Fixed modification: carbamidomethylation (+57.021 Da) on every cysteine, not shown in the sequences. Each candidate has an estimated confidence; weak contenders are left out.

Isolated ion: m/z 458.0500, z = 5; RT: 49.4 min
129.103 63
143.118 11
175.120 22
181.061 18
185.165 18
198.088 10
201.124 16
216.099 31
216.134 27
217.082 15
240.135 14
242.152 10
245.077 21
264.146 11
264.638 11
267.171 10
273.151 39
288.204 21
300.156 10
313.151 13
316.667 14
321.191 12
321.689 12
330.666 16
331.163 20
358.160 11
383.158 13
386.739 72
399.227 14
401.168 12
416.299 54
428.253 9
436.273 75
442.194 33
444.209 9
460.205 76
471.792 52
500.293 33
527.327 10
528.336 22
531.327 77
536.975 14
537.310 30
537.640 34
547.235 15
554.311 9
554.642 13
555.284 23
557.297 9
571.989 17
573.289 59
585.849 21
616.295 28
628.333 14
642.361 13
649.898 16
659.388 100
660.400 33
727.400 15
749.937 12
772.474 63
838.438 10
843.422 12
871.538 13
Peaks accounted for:
175.12,y1 +R
288.20,y2 +L
416.30,y3 +K
531.33,y4 +D
659.39,y5 +Q
772.47,y6 +L
386.74,y6 2+
871.54,y7 +V
436.27,y7 2+
471.79,y8 2+ +A
528.34,y9 2+ +L
585.85,y10 2+ +D
649.90,y11 2+ +K
749.94,y13 2+ +AE
500.29,y13 3+
571.99,y15 3+ +SQ
216.13,b2 +SK
331.16,b3 +D
460.21,b4 +E
573.29,b5 +L
330.67,b6 2+ +S
616.30,b11 2+
642.36,y5-NH3
321.19,y5-H2O 2+
313.15,b3-H2O
442.19,b4-H2O
555.28,b5-H2O
198.09,internal-SQ-H2O
201.12,internal-LS
216.10,internal-SQ
217.08,internal-DE-CO
242.15,internal-LQ
245.08,internal-DE
300.16,internal-DLA
358.16,internal-DEL
399.23,internal-DLAV
428.25,internal-KDLA
444.21,internal-AEKD
Peptide call: SKDELSQAEKDLAVLQDKLR
Confidence: 90%
Mods: none; Share of listed intensity explained: 71%; Backbone bonds with an ion: 17 of 19; Precursor neutral mass: 2285.214 Da; Order not fixed by the main ion series: S1-K2, A8-E9

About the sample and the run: The sample originates from Homo sapiens. The proteins were cleaved with trypsin. The experiment used HCD for fragmentation.